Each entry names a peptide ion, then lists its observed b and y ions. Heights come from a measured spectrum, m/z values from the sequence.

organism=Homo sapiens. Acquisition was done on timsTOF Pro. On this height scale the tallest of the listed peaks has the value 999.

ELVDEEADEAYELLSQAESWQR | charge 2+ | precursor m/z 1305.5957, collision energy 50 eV
303.178 533 y2
489.257 639 y3
586.272 706 b5
705.331 631 y5
776.369 999 y6
786.352 458 b7
904.427 661 y7
991.459 668 y8
1030.421 263 b9
1101.458 623 b10
1104.543 436 y9
1264.522 623 b11
1346.670 593 y11
1393.564 451 b12

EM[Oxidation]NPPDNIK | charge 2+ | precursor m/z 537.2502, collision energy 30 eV
260.197 736 y2
391.128 526 b3
489.267 999 y4
586.320 999 y5
683.372 701 y6
797.415 350 y7

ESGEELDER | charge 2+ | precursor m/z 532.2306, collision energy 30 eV
304.162 519 y2
419.188 668 y3
532.273 596 y4
661.315 999 y5
790.358 428 y6
847.379 687 y7
934.411 447 y8